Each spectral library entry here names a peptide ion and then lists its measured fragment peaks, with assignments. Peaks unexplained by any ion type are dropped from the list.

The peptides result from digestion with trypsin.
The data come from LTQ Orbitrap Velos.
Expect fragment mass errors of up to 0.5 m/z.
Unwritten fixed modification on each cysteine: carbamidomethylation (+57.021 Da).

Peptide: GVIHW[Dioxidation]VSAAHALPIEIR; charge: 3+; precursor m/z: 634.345
(288.26, 33) y2
(544.74, 56) y14(3+)
(581.55, 100) b11(2+)
(589.45, 47) y11(2+)
(627.48, 90) y5
(740.54, 46) y6
(748.15, 44) y13(2+)
(807.73, 61) b15(2+)
(811.57, 47) y7 or b7
(816.69, 45) y14(2+)
Posterior probability: 0.90

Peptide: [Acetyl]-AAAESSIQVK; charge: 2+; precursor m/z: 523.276
(167.05, 13) b2-18
(185.10, 17) b2
(246.16, 16) y2
(256.17, 21) b3
(374.28, 23) y3
(385.26, 39) b4
(466.92, 55) y9(2+)
(487.43, 45) y4
(488.40, 14) y4 13C
(574.41, 29) y5
(654.36, 16) b7-18
(661.45, 100) y6
(662.45, 20) y6 13C
(672.41, 31) b7
(790.48, 62) y7
(791.44, 20) y7 13C
(800.44, 14) b8
(861.51, 100) y8
(862.48, 33) y8 13C
(899.43, 25) b9
Posterior probability: 0.85